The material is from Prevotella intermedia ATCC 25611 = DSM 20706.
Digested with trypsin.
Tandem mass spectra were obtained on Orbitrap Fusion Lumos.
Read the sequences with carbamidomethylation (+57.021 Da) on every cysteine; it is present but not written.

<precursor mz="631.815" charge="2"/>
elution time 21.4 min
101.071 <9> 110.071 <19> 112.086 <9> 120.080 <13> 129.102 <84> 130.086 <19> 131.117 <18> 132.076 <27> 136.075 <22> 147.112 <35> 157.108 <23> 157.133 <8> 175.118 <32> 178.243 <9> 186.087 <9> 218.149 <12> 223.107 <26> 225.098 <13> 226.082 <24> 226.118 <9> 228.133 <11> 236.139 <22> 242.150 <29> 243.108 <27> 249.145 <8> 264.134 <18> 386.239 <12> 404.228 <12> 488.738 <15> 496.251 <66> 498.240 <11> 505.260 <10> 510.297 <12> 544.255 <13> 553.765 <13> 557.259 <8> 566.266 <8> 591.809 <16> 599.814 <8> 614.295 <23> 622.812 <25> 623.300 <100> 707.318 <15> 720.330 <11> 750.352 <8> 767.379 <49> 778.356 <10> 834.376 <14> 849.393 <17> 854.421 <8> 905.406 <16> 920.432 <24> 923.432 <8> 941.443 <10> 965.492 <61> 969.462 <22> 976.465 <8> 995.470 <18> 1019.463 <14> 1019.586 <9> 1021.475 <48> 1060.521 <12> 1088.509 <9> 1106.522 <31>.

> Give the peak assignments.
110.071,immonium H
112.086,immonium R-NH3
120.080,immonium F
157.108,y1-H2O
175.118,y1
496.251,y4
553.765,y10++
622.812,precursor-H2O++
623.300,precursor-NH3++
750.352,b7-NH3
767.379,b7
923.432,b9-H2O
941.443,b9
969.462,y9
1060.521,a10
1088.509,b10
1106.522,y10

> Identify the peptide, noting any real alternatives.
RHGLSTDSSFR (99%)
Apparently also in the isolation window: NQNANSNDWAK, 2+, precursor 631.28. Ions: y1 147.112, y2 218.149, b2 243.108, y3 404.228, y6 720.330, y7 834.376, y8 905.406